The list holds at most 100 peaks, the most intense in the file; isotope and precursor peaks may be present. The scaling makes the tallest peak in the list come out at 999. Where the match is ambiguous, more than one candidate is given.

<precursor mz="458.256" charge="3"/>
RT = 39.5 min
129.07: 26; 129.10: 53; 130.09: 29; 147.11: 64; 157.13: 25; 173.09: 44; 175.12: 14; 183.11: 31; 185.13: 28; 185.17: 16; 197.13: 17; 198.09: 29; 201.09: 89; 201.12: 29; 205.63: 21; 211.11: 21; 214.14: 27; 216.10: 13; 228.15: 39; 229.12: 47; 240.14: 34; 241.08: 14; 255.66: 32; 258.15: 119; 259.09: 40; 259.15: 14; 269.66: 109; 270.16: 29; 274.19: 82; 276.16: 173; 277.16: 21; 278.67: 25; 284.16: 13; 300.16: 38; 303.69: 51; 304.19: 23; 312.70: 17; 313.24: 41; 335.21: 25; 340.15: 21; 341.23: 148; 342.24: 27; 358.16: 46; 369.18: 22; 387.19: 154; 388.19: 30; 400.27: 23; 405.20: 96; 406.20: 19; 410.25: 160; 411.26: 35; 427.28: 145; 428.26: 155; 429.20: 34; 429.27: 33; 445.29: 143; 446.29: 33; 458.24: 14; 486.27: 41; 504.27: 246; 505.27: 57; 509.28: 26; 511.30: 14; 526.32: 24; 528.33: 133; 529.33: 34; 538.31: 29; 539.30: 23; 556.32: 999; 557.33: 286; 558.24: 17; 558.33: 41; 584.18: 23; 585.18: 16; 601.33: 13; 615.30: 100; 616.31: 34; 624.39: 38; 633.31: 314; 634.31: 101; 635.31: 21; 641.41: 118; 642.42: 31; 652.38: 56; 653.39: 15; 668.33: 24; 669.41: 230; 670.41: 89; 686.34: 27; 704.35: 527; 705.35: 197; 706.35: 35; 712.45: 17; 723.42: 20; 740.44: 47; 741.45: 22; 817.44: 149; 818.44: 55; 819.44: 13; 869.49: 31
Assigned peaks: 129.10 -> y1-H2O | 130.09 -> y1-NH3 | 147.11 -> y1 | 157.13 -> int(AL-CO) | 173.09 -> int(AE-CO) | 183.11 -> int(LS-H2O) | 185.13 -> int(AL) | 198.09 -> int(SQ-H2O) | 201.09 -> int(AE) | 201.12 -> int(LS) | 205.63 -> b4-H2O(2+) | 216.10 -> int(SQ) | 228.15 -> b2 | 229.12 -> int(EV) | 241.08 -> int(EE-H2O) | 258.15 -> y2-H2O | 259.09 -> int(EE) | 259.15 -> y2-H2O iso1 | 269.66 -> b5-H2O(2+) | 270.16 -> b5-H2O(2+) iso1 | 276.16 -> y2 | 277.16 -> y2 iso1 | 278.67 -> b5(2+) | 300.16 -> int(AEV) | 313.24 -> a3 | 335.21 -> b6(2+) | 340.15 -> int(EVE-H2O) | 341.23 -> b3 | 342.24 -> b3 iso1 | 358.16 -> int(EVE) | 387.19 -> y3-H2O | 388.19 -> y3-H2O iso1 | 400.27 -> a4 | 405.20 -> y3 | 406.20 -> y3 iso1 | 410.25 -> b4-H2O | 411.26 -> b4-H2O iso1 | 428.26 -> b4 | 429.20 -> int(AEVE) | 429.27 -> b4 iso1 | 504.27 -> y4 | 505.27 -> y4 iso1 | 528.33 -> a5 | 529.33 -> a5 iso1 | 538.31 -> b5-H2O | 556.32 -> b5 | 557.33 -> b5 iso1 | 558.33 -> b5 iso2 | 615.30 -> y5-H2O | 616.31 -> y5-H2O iso1 | 633.31 -> y5 | 634.31 -> y5 iso1 | 635.31 -> y5 iso2 | 641.41 -> a6 | 642.42 -> a6 iso1 | 652.38 -> b6-NH3 | 653.39 -> b6-NH3 iso1 | 669.41 -> b6 | 670.41 -> b6 iso1 | 686.34 -> y6-H2O | 704.35 -> y6 | 705.35 -> y6 iso1 | 706.35 -> y6 iso2 | 712.45 -> a7 | 723.42 -> b7-NH3 | 740.44 -> b7 | 741.45 -> b7 iso1 | 817.44 -> y7 | 818.44 -> y7 iso1 | 819.44 -> y7 iso2 | 869.49 -> b8
Shortlist:
#1 RALSQLAEVEEK 0.99
PTMs: none
Molecular formula: C58H101N17O21
Explained intensity: 86%
Bonds covered: 10 of 11
Observed mass: 1371.746 Da

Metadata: Derived from Homo sapiens. Dissociation method: HCD.